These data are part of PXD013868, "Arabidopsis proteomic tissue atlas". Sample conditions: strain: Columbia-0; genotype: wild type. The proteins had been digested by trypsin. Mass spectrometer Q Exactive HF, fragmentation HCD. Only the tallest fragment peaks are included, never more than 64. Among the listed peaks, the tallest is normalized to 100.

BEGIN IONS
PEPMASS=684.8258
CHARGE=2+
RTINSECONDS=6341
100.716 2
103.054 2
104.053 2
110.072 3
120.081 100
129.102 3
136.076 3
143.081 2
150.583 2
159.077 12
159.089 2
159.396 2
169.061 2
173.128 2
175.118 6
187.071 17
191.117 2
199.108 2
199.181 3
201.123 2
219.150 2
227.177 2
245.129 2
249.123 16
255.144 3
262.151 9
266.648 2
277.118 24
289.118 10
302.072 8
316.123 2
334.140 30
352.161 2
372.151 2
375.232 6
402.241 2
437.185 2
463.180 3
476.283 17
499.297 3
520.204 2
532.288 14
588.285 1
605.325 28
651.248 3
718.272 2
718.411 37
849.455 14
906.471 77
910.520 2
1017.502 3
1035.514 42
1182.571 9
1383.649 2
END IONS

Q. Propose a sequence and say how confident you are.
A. DAFEGMLETLSR (confidence 0.99)

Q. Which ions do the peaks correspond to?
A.
120.081 → immonium F
906.471 → y8
1035.514 → y9
718.411 → y6
334.140 → b3
605.325 → y5
277.118 → internal FE
187.071 → b2
476.283 → y4
249.123 → internal FE-CO
849.455 → y7
159.077 → a2
262.151 → y2
1182.571 → y10
175.118 → y1
375.232 → y3
1017.502 → y9-H2O
463.180 → b4
651.248 → b6
520.204 → b5
173.128 → internal LS-CO
201.123 → internal LS
104.053 → immonium M
169.061 → b2-H2O

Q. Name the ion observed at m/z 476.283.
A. At m/z 476.283: y4, corresponding to the last 4 residues (TLSR), charge 1+.

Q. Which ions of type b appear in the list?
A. b2, b3, b4, b5 and b6.

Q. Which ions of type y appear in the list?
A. y1, y2, y3, y4, y5, y6, y7, y8, y9 and y10.